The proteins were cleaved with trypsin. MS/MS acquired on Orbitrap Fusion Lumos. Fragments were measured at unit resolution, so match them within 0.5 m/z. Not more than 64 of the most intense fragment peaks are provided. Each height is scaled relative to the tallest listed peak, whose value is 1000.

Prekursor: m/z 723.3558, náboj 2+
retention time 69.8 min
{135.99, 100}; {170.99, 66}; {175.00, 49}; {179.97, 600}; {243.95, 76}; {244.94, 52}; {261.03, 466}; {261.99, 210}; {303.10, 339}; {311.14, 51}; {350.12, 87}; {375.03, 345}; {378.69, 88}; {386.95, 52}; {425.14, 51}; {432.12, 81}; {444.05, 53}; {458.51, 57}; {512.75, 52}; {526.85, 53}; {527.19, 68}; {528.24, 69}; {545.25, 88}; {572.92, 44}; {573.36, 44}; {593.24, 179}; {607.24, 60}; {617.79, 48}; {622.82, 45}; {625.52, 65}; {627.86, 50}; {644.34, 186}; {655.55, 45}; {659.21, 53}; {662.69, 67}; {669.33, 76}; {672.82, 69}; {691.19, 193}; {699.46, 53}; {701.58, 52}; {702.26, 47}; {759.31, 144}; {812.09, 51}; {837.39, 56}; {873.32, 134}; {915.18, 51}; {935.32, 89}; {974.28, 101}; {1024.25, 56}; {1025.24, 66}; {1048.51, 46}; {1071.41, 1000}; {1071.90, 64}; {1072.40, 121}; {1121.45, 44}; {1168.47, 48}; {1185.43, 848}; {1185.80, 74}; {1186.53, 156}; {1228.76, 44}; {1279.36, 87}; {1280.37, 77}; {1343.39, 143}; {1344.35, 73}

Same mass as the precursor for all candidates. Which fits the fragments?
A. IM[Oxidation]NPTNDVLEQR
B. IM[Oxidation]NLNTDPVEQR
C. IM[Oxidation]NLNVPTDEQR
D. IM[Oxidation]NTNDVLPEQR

Final answer: A, IM[Oxidation]NPTNDVLEQR. b and y ions that find a matching peak: 14 for A, 10 for B, 9 for C and 8 for D.

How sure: high
Peak assignments: 175.00 is y1 | 261.03 is b2 | 303.10 is y2 | 375.03 is b3 | 432.12 is y3 | 444.05 is a4 | 528.24 is y4-17 | 545.25 is y4 | 593.24 is y10^2 | 644.34 is y5 | 659.21 is a6 | 669.33 is b6-18 | 759.31 is y6 | 873.32 is y7 | 974.28 is y8 | 1071.41 is y9 | 1168.47 is y10-17 | 1185.43 is y10